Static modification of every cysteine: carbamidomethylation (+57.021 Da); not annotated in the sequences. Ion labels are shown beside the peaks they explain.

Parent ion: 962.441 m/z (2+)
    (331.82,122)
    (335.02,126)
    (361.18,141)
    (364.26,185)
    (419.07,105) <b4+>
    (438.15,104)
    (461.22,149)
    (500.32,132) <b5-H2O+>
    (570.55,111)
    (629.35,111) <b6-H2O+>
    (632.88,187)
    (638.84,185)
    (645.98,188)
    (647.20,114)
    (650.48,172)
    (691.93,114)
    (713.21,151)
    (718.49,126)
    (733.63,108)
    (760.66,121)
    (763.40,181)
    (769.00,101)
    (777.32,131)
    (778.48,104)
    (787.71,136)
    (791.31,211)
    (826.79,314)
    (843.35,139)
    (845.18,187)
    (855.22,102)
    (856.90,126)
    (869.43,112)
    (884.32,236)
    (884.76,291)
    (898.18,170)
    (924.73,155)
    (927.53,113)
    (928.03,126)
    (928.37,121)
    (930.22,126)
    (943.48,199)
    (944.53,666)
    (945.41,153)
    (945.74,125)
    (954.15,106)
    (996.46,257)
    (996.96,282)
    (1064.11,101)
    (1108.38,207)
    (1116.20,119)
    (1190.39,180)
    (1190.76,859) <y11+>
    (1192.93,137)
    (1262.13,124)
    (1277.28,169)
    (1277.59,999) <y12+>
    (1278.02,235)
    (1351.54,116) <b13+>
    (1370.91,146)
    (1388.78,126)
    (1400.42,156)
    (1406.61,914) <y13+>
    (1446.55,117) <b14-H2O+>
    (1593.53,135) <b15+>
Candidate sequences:
  TETSVESPQM[Oxidation]GTSIESPK (0.90)
Elemental formula: C78H130N20O34S
Calculated monoisotopic mass: 1922.8779 Da
Bonds covered: 6 of 17
Protein: Uncharacterized protein (AB1Y20_001093, A0AB34JCY3)
Location: 927-944
Residues whose order the peaks leave open: T1-S4, P8-S13, I14-E15, S16-K18

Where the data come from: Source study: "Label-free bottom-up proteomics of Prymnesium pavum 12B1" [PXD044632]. Derived from Prymnesium parvum. Experimental condition: strain: 12B1; material: lyophilized cell pellet; extract: tryptic peptides (urea/SDS lysate). Digestion protease: trypsin. Fragmentation was carried out by CID, with Orbitrap Fusion as the instrument. Low-resolution MS/MS; allow 0.5 m/z on fragment masses.